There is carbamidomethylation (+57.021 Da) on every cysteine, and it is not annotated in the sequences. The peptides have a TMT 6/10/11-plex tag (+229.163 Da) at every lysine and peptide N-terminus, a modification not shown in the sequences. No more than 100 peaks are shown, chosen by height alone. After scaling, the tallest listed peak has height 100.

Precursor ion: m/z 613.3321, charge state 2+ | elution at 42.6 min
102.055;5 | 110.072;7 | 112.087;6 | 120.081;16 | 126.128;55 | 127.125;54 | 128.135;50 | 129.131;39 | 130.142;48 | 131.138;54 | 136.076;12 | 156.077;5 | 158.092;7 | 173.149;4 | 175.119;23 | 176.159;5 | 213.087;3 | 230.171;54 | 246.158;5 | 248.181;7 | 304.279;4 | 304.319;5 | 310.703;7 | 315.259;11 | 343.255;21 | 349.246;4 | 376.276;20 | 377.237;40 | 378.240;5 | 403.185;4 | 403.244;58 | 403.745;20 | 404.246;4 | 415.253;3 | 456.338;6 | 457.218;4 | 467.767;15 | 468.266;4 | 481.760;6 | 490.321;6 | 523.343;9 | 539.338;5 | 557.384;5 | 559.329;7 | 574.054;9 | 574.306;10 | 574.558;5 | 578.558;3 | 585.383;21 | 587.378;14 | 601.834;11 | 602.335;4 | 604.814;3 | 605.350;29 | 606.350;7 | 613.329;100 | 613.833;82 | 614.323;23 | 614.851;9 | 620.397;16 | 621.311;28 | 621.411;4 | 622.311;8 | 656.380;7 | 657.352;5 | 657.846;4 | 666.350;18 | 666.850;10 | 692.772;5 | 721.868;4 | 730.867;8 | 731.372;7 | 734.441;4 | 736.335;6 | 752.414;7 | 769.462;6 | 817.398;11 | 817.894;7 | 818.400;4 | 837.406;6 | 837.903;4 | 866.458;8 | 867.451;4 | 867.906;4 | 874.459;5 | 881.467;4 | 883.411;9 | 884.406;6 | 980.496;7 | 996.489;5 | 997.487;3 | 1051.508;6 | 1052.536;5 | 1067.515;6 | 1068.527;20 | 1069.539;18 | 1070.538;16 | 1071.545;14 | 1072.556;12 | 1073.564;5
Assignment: LFDFNNAR
Conf.: 99%
Other possibilities: none in contention
Modifications: only the fixed ones
Elemental formula: C53[13C]4H85N14[15N]O15
Monoisotopic mass: 1224.6454 Da
Backbone bonds with an ion: 7 of 7
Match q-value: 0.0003
Organism: Rattus norvegicus
Residues whose order the peaks leave open: none
Assigned peaks: prec²⁺ (613.329), prec²⁺ isotope (613.833), tag reporter (126.128), tag reporter (131.138), tag reporter (127.125), intact tag (230.171), tag reporter (128.135), tag reporter (130.142), tag reporter (129.131), b3 (605.350), y5 (621.311), y1 (175.119), b1 (343.255), F immonium (120.081), a1 (315.259), y7 (883.411), y5 isotope (622.311), b5 (866.458), b4 (752.414), b3 isotope (606.350), y1-NH3 (158.092), b6 (980.496), R-NH3 immonium (112.087), y6 (736.335), b2 (490.321), y2 (246.158), y4-NH3 (457.218), prec-NH3²⁺ (604.814)

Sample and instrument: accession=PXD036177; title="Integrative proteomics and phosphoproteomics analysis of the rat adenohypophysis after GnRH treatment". Organism(s): Rattus norvegicus. Sample details: material: adenohypophysis; multiplexed conditions: negative control and GnRH (gonadorelin) treated. The proteins were cleaved with trypsin. Instrument used: Q Exactive HF. Fragmentation used: HCD.